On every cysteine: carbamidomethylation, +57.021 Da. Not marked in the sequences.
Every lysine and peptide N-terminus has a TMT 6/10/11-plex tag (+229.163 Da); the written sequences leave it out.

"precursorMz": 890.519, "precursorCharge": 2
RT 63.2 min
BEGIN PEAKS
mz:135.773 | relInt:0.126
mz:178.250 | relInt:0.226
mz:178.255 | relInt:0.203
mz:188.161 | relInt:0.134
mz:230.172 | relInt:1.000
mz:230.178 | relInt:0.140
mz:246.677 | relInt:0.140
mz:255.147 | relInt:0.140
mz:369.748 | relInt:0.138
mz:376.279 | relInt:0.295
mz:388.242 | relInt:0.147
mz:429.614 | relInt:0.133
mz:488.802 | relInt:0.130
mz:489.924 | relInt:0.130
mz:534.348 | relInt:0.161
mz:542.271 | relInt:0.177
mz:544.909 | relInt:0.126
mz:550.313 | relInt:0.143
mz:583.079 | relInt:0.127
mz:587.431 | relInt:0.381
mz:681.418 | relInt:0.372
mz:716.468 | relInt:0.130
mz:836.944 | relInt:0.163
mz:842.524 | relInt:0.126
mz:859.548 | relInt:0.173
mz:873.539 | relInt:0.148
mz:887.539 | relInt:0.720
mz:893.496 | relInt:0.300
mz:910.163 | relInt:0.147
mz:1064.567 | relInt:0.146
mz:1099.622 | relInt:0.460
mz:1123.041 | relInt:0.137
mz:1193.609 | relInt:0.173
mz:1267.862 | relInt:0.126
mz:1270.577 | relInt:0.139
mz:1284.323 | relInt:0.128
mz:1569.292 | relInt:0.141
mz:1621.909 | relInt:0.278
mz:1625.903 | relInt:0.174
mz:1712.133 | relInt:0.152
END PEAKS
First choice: KEGNPDFSAK (confidence 0.99)
PTMs: only the fixed ones | Elemental formula: C71[13C]12H133N16[15N]3O23 | Source protein: Iron-sulfur cluster carrier protein (Dhaf_1985, B8FRB0) | Position in protein: 20-29 | Observed mass: 1779.023 Da | Order not fixed by the main ion series: G3-N4, P5-D6, S8-A9
Peak annotations: 230.172 is intact tag; 887.539 is b(4); 1099.622 is b(6); 587.431 is b(1); 681.418 is y(4); 893.496 is y(6); 376.279 is y(1); 859.548 is a(4); 1193.609 is y(9); 534.348 is y(3); 1064.567 is y(8); 550.313 is b(6)^2+; 716.468 is b(2)

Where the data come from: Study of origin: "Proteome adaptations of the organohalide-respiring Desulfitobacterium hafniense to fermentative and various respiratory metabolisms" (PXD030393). The sample under study is from Desulfitobacterium hafniense DCB-2. Conditions of this sample: strain: DCB-2; material: cells; extract: OFF-Gel peptide fraction; fraction: 07. Digestion protease: trypsin. The mass spectrometer used was Orbitrap Fusion Lumos, with HCD as the fragmentation method.